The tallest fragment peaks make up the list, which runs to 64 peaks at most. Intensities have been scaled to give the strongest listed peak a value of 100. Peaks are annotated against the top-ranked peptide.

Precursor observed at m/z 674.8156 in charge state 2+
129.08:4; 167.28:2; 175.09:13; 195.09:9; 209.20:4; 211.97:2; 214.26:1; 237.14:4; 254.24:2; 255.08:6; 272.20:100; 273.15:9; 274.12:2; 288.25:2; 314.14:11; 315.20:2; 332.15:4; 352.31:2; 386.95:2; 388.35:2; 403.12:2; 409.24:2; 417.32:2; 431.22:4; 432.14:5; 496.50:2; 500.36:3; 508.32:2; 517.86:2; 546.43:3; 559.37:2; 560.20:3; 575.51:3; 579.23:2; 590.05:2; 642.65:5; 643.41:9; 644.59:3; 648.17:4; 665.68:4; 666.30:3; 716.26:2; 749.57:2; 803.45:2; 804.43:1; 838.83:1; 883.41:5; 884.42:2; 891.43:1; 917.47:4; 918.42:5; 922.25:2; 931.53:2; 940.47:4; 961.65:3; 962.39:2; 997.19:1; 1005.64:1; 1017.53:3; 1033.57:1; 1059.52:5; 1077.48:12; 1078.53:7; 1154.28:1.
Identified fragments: 175.09 -> y1, 272.20 -> y2, 500.36 -> y4, 918.42 -> y8, 1017.53 -> y9, 195.09 -> b2, 332.15 -> b3, 431.22 -> b4, 962.39 -> b9, 1077.48 -> b10, 255.08 -> y2-NH3, 314.14 -> b3-H2O, 1059.52 -> b10-H2O, 1078.53 -> b10 isotope
Best candidate: HGHVDSTDLDPR (0.99)
Mods: none | Calculated monoisotopic mass: 1347.6167 Da | Precursor error: -0.1 ppm | Share of listed intensity explained: 58% | Bonds covered: 7 of 11 | Protein's organism: Mycolicibacterium smegmatis | Observed mass: 1347.617 Da | Order not fixed by the main ion series: H1-G2, D5-D8

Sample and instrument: Organism: Mycolicibacterium smegmatis. Protease for the digest: trypsin. Instrument | Orbitrap Fusion. Low-resolution MS/MS; allow 0.5 m/z on fragment masses.